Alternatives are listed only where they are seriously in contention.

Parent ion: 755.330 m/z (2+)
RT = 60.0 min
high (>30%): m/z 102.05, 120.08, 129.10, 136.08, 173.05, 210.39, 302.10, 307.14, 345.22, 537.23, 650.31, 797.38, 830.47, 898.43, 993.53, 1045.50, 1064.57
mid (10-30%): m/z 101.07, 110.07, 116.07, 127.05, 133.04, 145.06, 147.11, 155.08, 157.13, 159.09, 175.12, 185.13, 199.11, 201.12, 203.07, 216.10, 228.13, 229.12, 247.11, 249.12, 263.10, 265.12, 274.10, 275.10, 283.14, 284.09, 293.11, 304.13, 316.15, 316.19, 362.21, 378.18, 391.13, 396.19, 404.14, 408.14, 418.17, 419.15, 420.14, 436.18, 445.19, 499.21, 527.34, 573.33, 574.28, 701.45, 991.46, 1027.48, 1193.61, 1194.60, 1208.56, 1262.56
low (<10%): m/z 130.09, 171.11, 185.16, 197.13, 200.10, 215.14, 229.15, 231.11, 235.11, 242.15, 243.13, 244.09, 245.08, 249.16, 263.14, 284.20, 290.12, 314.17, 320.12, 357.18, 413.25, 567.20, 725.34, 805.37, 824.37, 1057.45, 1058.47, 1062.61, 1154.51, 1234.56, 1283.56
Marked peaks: {"898.43": "y7", "537.23": "y4", "302.10": "b3", "307.14": "y2", "136.08": "immonium Y", "1045.50": "y8", "120.08": "immonium F", "173.05": "b2", "797.38": "y6", "102.05": "immonium E", "650.31": "y5", "129.10": "y1-18", "147.11": "y1", "418.17": "y3-18", "293.11": "EY internal", "1208.56": "y9", "436.18": "y3", "133.04": "immonium C(cam)", "145.06": "a2", "265.12": "EY-28 internal", "284.09": "b3-18", "274.10": "a3", "275.10": "EY-18 internal", "391.13": "TEC[Carbamidomethyl] internal", "249.12": "FT internal", "396.19": "FTF internal", "378.18": "FTF-18 internal", "408.14": "DEY internal", "362.21": "TFI internal", "1027.48": "y8-18", "215.14": "IT internal", "290.12": "y2-17", "231.11": "FT-18 internal", "130.09": "y1-17", "245.08": "DE internal", "197.13": "IT-18 internal"}
Candidates:
  GDEYFTFITEC[Carbamidomethyl]K | secure, 99%
Calculated monoisotopic mass: 1508.6493 Da
Backbone bonds with an ion: 10 of 11
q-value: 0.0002

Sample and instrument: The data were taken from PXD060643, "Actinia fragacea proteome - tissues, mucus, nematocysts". Organism(s): Actinia fragacea. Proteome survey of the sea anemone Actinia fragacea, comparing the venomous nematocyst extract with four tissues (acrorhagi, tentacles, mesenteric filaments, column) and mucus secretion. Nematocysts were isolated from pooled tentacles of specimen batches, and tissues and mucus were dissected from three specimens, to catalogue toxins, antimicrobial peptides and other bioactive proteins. Sample conditions: extract: SDT buffer protein extract, trypsin digest. Protein digestion was performed with trypsin. Spectra from Q Exactive HF.